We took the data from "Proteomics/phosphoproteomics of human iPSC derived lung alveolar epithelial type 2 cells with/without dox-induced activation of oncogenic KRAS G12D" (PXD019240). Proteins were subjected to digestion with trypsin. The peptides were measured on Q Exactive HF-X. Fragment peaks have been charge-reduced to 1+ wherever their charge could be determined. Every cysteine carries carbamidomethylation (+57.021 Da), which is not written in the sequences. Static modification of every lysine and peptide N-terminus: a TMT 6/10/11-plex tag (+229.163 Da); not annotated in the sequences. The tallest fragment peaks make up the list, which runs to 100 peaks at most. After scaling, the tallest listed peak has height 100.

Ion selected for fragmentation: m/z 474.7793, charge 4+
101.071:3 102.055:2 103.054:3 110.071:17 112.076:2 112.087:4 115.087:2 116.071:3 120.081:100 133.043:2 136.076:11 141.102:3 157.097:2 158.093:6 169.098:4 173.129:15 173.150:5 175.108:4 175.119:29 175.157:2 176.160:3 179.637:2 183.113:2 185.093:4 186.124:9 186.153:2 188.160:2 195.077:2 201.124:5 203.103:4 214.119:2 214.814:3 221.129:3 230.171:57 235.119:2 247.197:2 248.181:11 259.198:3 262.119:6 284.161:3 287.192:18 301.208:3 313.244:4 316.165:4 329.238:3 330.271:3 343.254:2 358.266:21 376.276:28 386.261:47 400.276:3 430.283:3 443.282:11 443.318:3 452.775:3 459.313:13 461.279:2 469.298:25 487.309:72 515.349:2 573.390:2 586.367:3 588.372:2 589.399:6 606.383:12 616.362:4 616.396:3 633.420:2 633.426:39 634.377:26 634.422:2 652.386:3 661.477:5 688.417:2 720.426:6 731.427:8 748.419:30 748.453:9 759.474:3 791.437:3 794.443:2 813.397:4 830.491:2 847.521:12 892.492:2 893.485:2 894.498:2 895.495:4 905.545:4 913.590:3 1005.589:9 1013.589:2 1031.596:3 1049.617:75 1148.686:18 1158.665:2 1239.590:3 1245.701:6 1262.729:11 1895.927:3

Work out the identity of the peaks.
{"112.087": "imm R-NH3", "120.081": "imm F", "158.093": "y1-NH3", "173.129": "int. VT-CO", "175.108": "int. TT-CO", "175.119": "y1", "183.113": "int. VT-H2O", "185.093": "int. TT-H2O", "186.124": "int. NV-CO", "201.124": "int. VT", "203.103": "int. TT", "214.119": "int. NV", "230.171": "cleaved tag", "259.198": "a1", "262.119": "int. FN", "287.192": "b1", "358.266": "a2", "386.261": "b2", "459.313": "a3", "469.298": "b3-H2O", "487.309": "b3", "515.349": "y2-NH3", "606.383": "a4", "616.362": "b4-H2O", "616.396": "y3-NH3", "633.426": "y3", "634.377": "b4", "720.426": "a5", "731.427": "y4-NH3", "748.419": "b5", "748.453": "y4", "830.491": "y5-NH3", "847.521": "y5", "1049.617": "y7", "1148.686": "y8", "1245.701": "y9-NH3", "1262.729": "y9"}

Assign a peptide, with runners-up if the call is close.
GVTFNVTTVDTKR - 99%

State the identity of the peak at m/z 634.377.
The signal at m/z 634.377 is annotated b4: the first 4 residues (GVTF), charge 1+.

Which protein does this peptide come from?
Chloride intracellular channel protein 1 (CLIC1, O00299), residues 38 to 50.

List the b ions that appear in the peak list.
b1, b2, b3, b4 and b5.